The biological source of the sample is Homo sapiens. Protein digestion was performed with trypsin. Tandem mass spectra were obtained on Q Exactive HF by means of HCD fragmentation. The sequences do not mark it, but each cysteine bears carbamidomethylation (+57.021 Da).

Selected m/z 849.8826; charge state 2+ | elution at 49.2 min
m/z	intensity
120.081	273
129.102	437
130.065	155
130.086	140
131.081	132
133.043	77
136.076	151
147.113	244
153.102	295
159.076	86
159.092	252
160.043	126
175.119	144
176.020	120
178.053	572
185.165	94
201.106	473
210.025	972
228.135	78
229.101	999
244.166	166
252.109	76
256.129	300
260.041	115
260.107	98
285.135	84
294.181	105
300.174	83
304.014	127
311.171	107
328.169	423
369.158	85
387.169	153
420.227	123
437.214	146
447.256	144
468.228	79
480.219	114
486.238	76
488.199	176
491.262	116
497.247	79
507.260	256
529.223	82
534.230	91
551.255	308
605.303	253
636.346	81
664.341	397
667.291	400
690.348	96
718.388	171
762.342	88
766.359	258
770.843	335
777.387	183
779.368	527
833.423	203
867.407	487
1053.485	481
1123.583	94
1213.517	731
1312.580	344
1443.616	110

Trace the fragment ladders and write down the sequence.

The precursor appears at m/z 849.8826 with charge 2+; its neutral mass is 1697.751 Da.

y ladder from the C-terminus, baseline water + proton = 19.018:
y1 147.113: +128.095 = K
y3 420.227: +273.114 = a mass that would fit C(+57.02) + L/I, or S + W
y4 507.260: +87.033 = S
y5 667.291: +160.031 = C(+57.02)
y6 766.359: +99.068 = V
y7 867.407: +101.048 = T
y8 1053.485: +186.078 = W
y9 1213.517: +160.032 = C(+57.02)
y10 1312.580: +99.063 = V
y11 1443.616: +131.036 = M
Difference between MH+ and the last y ion: 255.14 = an unread stretch

b series from the N-terminal end, starting value H+ (1.007):
b2 159.076: +158.069 = a mass that would fit A + S, or G + T
b3 256.129: +97.053 = P
b4 387.169: +131.040 = M
b5 486.238: +99.069 = V

Putting the steps together: {158.069}PMVCWTVCS{273.114}K. This is not a full sequence.

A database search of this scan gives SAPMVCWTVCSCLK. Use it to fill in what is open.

Gap 158.069 -> SA (158.069)
Gap 273.114 -> C(cam)L (273.115)
Total: 1697.740 Da calculated, 1697.751 Da from the precursor.

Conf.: 99%
Annotated peaks:
  129.102 y1-H2O
  130.086 y1-NH3
  131.081 a2
  133.043 immonium C(cam)
  147.113 y1
  159.076 b2
  159.092 immonium W
  228.135 a3
  256.129 b3
  328.169 int(PMV)
  369.158 b4-H2O
  387.169 b4
  420.227 y3
  468.228 b5-H2O
  486.238 b5
  488.199 int(PMVC)
  507.260 y4
  667.291 y5
  766.359 y6
  770.843 y12(2+)
  867.407 y7
  1053.485 y8
  1213.517 y9
  1312.580 y10
  1443.616 y11